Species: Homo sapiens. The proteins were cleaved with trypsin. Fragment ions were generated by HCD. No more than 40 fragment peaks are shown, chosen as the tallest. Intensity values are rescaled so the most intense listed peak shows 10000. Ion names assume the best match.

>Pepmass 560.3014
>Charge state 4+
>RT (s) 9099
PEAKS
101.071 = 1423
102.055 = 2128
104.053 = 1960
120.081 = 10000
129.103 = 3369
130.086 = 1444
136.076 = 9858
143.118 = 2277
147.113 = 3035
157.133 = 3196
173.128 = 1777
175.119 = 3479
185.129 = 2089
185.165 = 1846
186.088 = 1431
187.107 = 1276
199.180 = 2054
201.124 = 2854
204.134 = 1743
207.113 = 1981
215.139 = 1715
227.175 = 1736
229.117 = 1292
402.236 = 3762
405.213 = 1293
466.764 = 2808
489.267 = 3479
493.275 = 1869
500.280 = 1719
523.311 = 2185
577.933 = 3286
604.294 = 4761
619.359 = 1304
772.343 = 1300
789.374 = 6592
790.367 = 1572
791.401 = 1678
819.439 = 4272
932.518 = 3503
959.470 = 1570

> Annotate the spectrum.
101.071 imm. Q, 102.055 imm. E, 129.103 y1-H2O, 130.086 y1-NH3, 136.076 imm. Y, 147.113 y1, 157.133 internal AL-CO, 185.129 internal AL, 186.088 internal GQ, 187.107 y2-NH3, 199.180 a2, 204.134 y2, 227.175 b2, 402.236 y4, 405.213 internal LAYG, 466.764 b9 2+, 489.267 y5, 493.275 b4, 523.311 b10 2+, 604.294 y6, 772.343 y8-NH3, 789.374 y8, 819.439 b8, 932.518 b9

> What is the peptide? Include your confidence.
LIHEPSAALLAYGIGQDSPTGK (confidence 99%)

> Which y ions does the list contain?
y1, y2, y4, y5, y6 and y8.

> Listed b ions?
b2, b4, b8, b9 and b10.

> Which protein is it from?
Heat shock 70 kDa protein 14 (HSPA14, Q0VDF9), residues 169 to 190.